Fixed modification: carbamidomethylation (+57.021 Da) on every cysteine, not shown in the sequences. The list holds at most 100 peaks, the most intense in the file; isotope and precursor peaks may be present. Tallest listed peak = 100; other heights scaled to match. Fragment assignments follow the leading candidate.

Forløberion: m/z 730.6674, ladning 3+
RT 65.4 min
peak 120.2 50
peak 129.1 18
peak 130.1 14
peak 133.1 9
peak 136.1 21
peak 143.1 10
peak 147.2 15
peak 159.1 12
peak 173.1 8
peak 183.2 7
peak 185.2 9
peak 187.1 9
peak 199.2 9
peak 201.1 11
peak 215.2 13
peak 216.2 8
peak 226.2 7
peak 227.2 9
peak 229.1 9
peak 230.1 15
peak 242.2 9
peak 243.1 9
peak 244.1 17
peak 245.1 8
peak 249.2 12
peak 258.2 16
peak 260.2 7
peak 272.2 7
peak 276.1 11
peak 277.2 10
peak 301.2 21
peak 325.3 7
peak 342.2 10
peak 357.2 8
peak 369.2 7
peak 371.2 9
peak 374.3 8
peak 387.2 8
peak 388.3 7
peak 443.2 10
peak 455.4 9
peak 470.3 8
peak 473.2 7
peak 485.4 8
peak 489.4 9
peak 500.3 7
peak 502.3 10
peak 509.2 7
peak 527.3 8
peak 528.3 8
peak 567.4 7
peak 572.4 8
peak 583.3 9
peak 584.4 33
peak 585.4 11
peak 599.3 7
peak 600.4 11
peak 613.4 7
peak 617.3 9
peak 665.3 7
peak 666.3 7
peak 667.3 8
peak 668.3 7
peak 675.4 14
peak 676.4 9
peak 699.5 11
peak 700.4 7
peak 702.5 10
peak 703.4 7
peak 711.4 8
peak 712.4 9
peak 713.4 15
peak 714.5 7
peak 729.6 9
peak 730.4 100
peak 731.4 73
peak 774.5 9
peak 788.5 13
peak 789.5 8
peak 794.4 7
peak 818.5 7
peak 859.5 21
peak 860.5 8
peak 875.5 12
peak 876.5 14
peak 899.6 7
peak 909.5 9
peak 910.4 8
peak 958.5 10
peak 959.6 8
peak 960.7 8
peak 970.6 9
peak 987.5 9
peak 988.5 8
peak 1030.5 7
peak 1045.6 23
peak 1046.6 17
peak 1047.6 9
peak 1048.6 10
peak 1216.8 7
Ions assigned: 147.2 y1 +K, 260.2 y2 +I, 244.1 y4(2+) +NL, 584.4 y5 +P, 699.5 y6 +D, 859.5 y7 +C, 987.5 y8 +Q, 666.3 b10(2+), 129.1 y1-18, 242.2 y2-18, 470.3 y4-17, 473.2 b4-18, 249.2 a2, 909.5 b7 or b14(2+), 120.2 imm. F, 136.1 imm. Y, 585.4 y5 iso1, 860.5 y7 iso1
Candidates, best first:
- YLVDEECFFQCDPNLIK (confident)
PTMs: only the fixed ones
Calculated mass: 2188.9809 Da
Share of listed intensity explained: 23%
Bonds covered: 7 of 16
Protein match: Folate receptor-like domain-containing protein (A0A913YIJ3)
Protein positions: 94-110
Organism: Exaiptasia diaphana
Neutral mass: 2188.980 Da
Order not fixed by the main ion series: Y1-F9, N14-L15

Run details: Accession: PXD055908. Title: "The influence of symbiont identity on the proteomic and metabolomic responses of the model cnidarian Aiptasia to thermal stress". Sample species: Exaiptasia diaphana. Digestion enzyme: trypsin. Instrument: Orbitrap Fusion Lumos; fragmentation: HCD. The fragment scans are low resolution (about ±0.5 m/z).